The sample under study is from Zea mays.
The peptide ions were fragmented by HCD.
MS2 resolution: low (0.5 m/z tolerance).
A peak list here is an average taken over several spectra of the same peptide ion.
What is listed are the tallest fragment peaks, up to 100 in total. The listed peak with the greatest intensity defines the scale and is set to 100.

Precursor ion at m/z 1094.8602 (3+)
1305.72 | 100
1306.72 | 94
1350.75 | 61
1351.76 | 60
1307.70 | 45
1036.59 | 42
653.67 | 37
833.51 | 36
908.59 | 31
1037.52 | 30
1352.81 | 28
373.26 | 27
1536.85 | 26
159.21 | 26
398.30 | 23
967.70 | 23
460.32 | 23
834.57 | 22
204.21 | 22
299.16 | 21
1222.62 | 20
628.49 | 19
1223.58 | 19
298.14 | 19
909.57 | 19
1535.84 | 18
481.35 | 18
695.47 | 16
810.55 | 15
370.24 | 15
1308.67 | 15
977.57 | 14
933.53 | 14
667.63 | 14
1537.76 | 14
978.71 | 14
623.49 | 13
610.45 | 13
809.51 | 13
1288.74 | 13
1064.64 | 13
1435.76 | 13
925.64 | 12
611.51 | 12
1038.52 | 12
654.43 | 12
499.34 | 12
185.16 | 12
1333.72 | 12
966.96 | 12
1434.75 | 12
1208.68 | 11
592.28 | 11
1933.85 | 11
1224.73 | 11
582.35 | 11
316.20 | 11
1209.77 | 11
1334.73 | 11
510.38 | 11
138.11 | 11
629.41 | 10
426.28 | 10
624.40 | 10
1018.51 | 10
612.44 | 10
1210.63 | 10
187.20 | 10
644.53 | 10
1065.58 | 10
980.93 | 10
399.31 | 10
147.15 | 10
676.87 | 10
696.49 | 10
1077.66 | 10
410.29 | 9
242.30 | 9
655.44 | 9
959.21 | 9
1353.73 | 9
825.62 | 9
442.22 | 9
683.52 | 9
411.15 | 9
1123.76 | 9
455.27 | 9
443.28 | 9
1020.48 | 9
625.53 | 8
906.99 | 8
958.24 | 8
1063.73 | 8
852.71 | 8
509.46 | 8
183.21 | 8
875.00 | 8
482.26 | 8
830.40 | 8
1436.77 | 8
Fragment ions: 147.15 is y1, 159.21 is imm W, 187.20 is y3^2, 316.20 is a5, 373.26 is y3, 460.32 is y4, 582.35 is b7, 623.49 is y5, 653.67 is y13^2, 695.47 is b8, 696.49 is b8 iso1, 809.51 is b9, 833.51 is y7, 834.57 is y7 iso1, 908.59 is b10, 909.57 is b10 iso1, 966.96 is y20^2, 977.57 is y9, 1018.51 is b11-H2O, 1036.59 is b11, 1037.52 is b11 iso1, 1064.64 is y10, 1065.58 is y10 iso1, 1208.68 is y12, 1209.77 is y12 iso1, 1222.62 is b12, 1305.72 is y13, 1306.72 is y13 iso1, 1333.72 is b13-NH3, 1334.73 is b13-NH3 iso1, 1350.75 is b13, 1351.76 is b13 iso1, 1434.75 is y14, 1435.76 is y14 iso1, 1535.84 is y15
Best candidate: GGAGTTHLNVQWQPSGGVTEPGSSGSPIYSPEK (0.99)
Modifications: none
Calculated monoisotopic mass: 3281.5589 Da
Matched intensity: 51%